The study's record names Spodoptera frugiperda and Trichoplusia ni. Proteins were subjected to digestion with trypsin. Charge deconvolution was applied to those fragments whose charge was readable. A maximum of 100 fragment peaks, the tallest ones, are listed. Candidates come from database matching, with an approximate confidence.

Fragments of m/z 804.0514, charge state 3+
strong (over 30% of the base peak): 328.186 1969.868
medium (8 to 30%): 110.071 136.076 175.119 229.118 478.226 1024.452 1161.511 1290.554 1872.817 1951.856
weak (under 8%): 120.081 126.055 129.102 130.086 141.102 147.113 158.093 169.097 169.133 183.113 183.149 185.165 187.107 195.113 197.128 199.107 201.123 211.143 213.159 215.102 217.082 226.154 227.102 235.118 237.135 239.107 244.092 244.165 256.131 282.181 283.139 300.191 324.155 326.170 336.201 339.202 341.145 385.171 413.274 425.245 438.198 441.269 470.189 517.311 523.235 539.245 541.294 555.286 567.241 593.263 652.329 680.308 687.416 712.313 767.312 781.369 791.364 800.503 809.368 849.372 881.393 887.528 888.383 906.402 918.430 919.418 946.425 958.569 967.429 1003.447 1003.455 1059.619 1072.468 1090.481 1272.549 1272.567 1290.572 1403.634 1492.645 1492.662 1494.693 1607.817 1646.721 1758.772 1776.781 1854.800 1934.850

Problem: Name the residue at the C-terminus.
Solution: Residue: arginine (R).

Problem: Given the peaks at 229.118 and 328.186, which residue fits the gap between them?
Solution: Subtraction gives 99.068, which matches the residue mass of valine (V) (99.068).

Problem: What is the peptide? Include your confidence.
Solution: LDVIPPENEIEHGSLSSDSSER [confident, 99%]

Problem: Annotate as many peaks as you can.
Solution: 110.071 immonium H; 158.093 y1-17; 175.119 y1; 183.149 IP-28 internal; 185.165 VI-28 internal; 187.107 DV-28 internal; 195.113 PP internal; 199.107 PE-28 internal; 201.123 a2; 211.143 IP internal; 213.159 VI internal; 215.102 DV internal; 217.082 SE internal; 227.102 PE internal; 229.118 b2; 244.092 EN internal; 300.191 a3; 324.155 PPE internal; 328.186 b3; 341.145 PEN internal; 413.274 a4; 438.198 PPEN internal; 441.269 b4; 470.189 PENE internal; 478.226 y4; 567.241 PPENE internal; 712.313 PENEIE internal; 767.312 y7; 888.383 y16^2; 967.429 y9; 1024.452 y10; 1161.511 y11; 1272.549 y12-18; 1290.554 y12; 1403.634 y13; 1646.721 y15; 1854.800 y17-18; 1872.817 y17; 1951.856 y18-18; 1969.868 y18

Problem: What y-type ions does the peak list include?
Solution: y1, y4, y7, y9, y10, y11, y12, y13, y15, y16, y17 and y18.

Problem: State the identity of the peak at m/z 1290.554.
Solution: Assignment for m/z 1290.554: y12, i.e. the last 12 residues (EHGSLSSDSSER), charge 1+.